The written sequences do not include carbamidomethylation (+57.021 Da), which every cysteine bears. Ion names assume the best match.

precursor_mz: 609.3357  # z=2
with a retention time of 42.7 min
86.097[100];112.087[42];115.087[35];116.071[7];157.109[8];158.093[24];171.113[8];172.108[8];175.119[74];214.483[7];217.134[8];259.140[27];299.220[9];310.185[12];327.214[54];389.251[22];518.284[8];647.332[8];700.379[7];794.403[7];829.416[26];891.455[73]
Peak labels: 175.119 y1, 389.251 y3, 647.332 y5, 794.403 y6, 891.455 y7, 171.113 b2, 327.214 b3, 700.379 b6, 829.416 b7, 157.109 y1-H2O, 158.093 y1-NH3, 259.140 y2-NH3, 310.185 b3-NH3, 299.220 a3, 86.097 imm L/I, 112.087 imm R-NH3
Likeliest peptide: LGRPFEEITR
Probability correct: 99%
Modified residues: none; Formula: C54H88N16O16; Theoretical neutral mass: 1216.6564 Da; Error: +0.3 ppm; Share of listed intensity explained: 87%; Bond coverage: 7 of 9; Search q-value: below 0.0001; Neutral mass: 1216.657 Da; Order not shown by the fragments: L1-G2, I8-T9

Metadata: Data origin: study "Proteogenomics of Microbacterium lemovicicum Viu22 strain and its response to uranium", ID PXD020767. The sample under study is from Microbacterium sp. LEw-1055. Conditions of this sample: strain: Viu22. Protease for the digest: trypsin. For these measurements the instrument was Q Exactive HF.